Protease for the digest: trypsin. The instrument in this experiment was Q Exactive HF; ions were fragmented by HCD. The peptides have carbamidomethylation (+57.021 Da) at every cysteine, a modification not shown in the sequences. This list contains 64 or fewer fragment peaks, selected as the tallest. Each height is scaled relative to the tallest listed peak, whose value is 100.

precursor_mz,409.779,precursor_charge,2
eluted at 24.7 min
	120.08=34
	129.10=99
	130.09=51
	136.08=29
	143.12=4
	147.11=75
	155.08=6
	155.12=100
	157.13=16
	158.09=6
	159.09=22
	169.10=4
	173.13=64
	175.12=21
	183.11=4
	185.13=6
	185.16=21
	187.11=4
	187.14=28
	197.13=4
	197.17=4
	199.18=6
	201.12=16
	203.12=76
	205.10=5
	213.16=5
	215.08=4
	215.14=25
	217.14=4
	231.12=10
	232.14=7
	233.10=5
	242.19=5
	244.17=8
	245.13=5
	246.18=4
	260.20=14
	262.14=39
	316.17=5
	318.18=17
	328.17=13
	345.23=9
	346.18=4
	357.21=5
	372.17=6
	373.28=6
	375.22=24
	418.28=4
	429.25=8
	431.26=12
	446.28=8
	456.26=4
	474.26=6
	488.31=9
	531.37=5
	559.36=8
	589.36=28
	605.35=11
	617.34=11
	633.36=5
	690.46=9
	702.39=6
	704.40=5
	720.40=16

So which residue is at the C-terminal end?
Lysine (K).

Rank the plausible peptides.
KGFIILK
Estimated confidence: probable, 85%
Could also be: none found

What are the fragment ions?
147.11 (y(1)); 260.20 (y(2)); 373.28 (y(3)); 690.46 (y(6)); 446.28 (b(4)); 559.36 (b(5)); 129.10 (y(1)-H2O); 130.09 (y(1)-NH3); 242.19 (y(2)-H2O); 169.10 (b(2)-NH3); 316.17 (b(3)-NH3); 429.25 (b(4)-NH3); 418.28 (a(4)); 531.37 (a(5)); 318.18 (int. GFI); 431.26 (int. GFII); 120.08 (immonium F)

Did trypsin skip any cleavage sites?
Missed sites: 1, after K1.

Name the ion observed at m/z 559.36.
The ion at m/z 559.36 is b(5), corresponding to the first 5 residues (KGFII), charge 1+.

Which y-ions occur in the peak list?
y1, y2, y3 and y6.